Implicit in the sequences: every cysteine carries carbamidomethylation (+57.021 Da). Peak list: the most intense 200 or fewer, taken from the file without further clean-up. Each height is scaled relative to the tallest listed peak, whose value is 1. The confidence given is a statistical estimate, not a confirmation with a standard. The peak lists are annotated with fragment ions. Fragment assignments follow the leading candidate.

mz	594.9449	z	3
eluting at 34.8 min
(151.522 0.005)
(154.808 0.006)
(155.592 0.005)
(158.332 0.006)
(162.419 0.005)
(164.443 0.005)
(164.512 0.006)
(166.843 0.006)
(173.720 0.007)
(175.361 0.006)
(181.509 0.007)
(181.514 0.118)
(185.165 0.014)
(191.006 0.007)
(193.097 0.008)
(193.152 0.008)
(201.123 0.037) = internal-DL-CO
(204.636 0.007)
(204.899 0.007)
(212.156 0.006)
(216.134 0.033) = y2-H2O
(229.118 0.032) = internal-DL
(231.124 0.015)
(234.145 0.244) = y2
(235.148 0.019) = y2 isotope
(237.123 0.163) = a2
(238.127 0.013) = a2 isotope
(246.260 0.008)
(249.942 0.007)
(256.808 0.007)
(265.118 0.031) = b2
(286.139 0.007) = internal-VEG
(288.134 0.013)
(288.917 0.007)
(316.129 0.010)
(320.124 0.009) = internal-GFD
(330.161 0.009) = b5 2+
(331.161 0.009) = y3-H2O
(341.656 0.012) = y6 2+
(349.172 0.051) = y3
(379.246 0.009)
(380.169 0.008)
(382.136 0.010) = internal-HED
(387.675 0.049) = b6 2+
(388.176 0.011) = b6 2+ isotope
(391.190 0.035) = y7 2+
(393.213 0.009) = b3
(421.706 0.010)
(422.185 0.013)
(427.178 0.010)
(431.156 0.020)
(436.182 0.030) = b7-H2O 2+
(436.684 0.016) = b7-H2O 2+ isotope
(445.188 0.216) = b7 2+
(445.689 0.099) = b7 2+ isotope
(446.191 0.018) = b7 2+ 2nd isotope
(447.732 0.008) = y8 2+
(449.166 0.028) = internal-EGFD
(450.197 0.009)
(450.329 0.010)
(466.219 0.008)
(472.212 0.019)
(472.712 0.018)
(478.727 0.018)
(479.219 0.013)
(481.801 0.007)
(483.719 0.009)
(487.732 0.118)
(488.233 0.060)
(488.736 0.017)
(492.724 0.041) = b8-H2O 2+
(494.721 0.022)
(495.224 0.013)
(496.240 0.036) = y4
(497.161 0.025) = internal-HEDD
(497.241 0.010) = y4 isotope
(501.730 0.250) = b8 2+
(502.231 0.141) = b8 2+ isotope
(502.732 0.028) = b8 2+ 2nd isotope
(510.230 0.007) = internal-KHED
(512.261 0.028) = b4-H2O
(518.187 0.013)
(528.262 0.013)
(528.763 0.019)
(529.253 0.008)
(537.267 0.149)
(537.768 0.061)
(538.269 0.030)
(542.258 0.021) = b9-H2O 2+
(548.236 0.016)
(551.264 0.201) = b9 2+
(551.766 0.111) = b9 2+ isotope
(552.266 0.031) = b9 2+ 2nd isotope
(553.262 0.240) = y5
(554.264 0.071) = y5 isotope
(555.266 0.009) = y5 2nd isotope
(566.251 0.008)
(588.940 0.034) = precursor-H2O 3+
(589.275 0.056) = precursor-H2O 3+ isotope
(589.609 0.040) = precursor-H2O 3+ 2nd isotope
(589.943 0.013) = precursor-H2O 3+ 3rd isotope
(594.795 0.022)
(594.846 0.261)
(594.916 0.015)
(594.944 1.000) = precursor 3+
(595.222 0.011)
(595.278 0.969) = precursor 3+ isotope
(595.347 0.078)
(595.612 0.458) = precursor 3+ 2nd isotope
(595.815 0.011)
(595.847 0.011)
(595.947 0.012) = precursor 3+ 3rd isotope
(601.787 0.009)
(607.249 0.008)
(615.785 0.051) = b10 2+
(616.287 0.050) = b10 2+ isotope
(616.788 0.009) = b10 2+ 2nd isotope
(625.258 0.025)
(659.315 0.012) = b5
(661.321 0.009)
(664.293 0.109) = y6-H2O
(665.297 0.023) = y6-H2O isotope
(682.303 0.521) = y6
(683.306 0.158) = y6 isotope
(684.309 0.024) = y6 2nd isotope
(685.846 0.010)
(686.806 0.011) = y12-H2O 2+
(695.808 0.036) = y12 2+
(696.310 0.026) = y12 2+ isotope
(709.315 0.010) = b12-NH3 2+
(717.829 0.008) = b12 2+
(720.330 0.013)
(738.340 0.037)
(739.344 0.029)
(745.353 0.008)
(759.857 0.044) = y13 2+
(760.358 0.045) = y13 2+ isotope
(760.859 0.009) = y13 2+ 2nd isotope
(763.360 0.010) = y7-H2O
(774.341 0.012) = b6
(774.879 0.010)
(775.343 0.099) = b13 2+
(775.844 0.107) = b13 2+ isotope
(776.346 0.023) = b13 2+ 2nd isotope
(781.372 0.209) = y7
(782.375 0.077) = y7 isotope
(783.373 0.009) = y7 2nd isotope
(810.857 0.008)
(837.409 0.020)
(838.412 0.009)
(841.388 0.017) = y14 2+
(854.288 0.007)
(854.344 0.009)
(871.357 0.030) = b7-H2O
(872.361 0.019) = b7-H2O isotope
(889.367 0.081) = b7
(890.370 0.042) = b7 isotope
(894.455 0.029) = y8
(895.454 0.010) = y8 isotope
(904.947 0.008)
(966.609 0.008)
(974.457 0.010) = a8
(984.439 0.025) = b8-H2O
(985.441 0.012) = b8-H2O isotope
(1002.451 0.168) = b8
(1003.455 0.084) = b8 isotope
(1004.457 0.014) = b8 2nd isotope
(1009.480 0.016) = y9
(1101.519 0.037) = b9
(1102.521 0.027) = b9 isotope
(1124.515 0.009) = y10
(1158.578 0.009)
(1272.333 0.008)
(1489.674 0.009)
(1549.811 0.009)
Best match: TYKHEDDLVEGFDSK
Estimated probability: 0.99
Modified residues: none; Elemental formula: C78H115N19O29; Calculated monoisotopic mass: 1781.8108 Da; Precursor mass error: +1.2 ppm; Share of listed intensity explained: 81%; Protein: protein-tyrosine-phosphatase (ACR2.1, A8HQ36); Species: Chlamydomonas reinhardtii; Precursor neutral mass: 1781.813 Da; Residues whose order the peaks leave open: H4-E5, S14-K15

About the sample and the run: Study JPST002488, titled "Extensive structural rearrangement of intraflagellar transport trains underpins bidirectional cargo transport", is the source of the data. The sample material stems from Chlamydomonas reinhardtii. Experimental condition: strain: CC-4422 (dhc1b-3, mt+); genotype: dhc1b-3 temperature-sensitive dynein-2 heavy chain mutant; material: cilia; treatment: 34 °C for 10 hours, in situ DSSO cross-linking; medium: Tris-acetate-phosphate (TAP); extract: DSSO cross-linked peptides, size exclusion chromatography fraction; fraction: SEC B12. Digestion: trypsin. Spectrometer: Orbitrap Eclipse.